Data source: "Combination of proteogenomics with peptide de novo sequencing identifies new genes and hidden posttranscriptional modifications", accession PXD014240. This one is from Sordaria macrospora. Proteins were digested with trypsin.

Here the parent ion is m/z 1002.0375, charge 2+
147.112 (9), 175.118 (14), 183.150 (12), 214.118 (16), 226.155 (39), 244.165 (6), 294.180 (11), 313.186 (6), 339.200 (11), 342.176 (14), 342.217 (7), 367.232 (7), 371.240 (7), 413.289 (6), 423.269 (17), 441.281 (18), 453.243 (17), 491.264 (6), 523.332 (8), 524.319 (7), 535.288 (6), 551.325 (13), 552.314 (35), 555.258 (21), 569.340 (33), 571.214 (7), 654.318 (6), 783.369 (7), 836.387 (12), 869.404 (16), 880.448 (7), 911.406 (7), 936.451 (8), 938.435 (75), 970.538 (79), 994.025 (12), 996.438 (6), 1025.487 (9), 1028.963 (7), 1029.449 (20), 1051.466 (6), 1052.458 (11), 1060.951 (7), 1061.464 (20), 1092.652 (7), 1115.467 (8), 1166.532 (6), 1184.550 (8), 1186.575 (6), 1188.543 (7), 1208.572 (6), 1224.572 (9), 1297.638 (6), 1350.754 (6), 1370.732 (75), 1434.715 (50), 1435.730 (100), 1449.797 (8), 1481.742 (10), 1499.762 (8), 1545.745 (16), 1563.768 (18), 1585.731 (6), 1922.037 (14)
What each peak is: 147.112 -> y1 +K; 294.180 -> y2 +F; 555.258 -> y4 +NM[+15.9949]; 654.318 -> y5 +V; 783.369 -> y6 +E; 1025.487 -> y8 +IE; 1224.572 -> y10 +QA; 1434.715 -> y12 +PI; 342.217 -> b3 +KVN; 441.281 -> b4 +V; 569.340 -> b5 +Q; 1370.732 -> y12-CH4SO; 1545.745 -> y13-NH3; 423.269 -> b4-H2O; 551.325 -> b5-H2O; 552.314 -> b5-NH3; 413.289 -> a4; 313.186 -> int(VNV); 339.200 -> int(QPI); 342.176 -> int(NVQ)
Shortlist:
1) KVNVQPIQAIEEVNM[+15.9949]FK, 0.99
PTMs: oxidation on M15
Calculated mass: 2002.0557 Da
Mass error: +2.3 ppm
Cleavages seen: 10 of 16
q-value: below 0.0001
Organism: Sordaria macrospora